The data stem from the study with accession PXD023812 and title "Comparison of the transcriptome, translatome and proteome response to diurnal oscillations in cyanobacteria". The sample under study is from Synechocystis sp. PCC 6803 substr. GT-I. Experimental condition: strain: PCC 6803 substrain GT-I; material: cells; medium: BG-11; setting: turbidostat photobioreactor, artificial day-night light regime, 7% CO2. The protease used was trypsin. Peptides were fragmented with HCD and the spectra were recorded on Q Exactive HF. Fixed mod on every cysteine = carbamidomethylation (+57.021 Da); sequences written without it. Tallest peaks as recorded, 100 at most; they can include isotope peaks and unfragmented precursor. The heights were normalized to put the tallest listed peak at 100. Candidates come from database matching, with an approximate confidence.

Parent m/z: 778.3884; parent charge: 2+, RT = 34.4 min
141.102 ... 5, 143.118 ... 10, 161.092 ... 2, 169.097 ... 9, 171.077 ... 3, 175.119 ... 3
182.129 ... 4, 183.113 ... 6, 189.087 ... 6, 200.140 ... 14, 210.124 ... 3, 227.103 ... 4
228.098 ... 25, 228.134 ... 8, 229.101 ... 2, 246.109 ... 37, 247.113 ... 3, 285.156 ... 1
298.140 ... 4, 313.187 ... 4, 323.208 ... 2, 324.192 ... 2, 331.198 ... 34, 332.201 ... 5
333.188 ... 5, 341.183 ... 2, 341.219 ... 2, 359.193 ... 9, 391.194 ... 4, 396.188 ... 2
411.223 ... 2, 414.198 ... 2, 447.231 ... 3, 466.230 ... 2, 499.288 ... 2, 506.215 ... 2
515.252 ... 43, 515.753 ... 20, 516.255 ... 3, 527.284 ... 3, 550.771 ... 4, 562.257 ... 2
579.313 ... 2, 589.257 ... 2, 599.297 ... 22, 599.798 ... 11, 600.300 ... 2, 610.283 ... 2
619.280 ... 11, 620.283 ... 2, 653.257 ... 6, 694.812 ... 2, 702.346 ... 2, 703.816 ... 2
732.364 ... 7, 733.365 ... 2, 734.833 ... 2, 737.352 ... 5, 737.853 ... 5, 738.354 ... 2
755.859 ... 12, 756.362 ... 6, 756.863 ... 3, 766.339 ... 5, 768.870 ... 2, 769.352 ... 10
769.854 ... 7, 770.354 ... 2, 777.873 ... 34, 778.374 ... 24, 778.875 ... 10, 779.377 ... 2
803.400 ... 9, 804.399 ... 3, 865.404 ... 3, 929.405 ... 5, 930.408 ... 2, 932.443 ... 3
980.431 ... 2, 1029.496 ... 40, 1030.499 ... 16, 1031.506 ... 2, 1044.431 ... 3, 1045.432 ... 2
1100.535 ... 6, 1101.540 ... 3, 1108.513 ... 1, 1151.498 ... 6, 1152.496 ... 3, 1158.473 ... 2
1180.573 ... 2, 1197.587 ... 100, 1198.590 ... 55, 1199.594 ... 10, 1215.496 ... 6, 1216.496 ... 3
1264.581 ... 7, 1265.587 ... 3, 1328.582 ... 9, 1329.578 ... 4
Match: TSGIPAPEAIGNDASR [99%]
PTMs: none | Precursor error: -1.0 ppm | Matched intensity: 66% | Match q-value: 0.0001 | From protein: Virginiamycin B lyase (sll0173, Q55557) | Location: 36-51 | Species: Synechocystis sp. | Precursor neutral mass: 1554.762 Da
Fragment assignments:
175.119: y1 +R
333.188: y3 +AS
562.257: y5 +ND
619.280: y6 +G
732.364: y7 +I
803.400: y8 +A
932.443: y9 +E
1029.496: y10 +P
515.252: y10++
1100.535: y11 +A
550.771: y11++
1197.587: y12 +P
599.297: y12++
189.087: b2 +TS
246.109: b3 +G
359.193: b4 +I
527.284: b6 +PA
171.077: b2-H2O
228.098: b3-H2O
341.183: b4-H2O
161.092: a2
331.198: a4
499.288: a6
141.102: internal-PA-CO
169.097: internal-PA
227.103: internal-PE
285.156: internal-IGN
298.140: internal-APE
411.223: internal-PEAI
466.230: internal-PAPEA
579.313: internal-PAPEAI
229.101: b3-H2O 13C
247.113: b3 13C
332.201: a4 13C
515.753: y10++ 13C
516.255: y10++ 13C2
599.798: y12++ 13C
600.300: y12++ 13C2
620.283: y6 13C
733.365: y7 13C
804.399: y8 13C
1030.499: y10 13C
1031.506: y10 13C2
1101.540: y11 13C
1198.590: y12 13C
1199.594: y12 13C2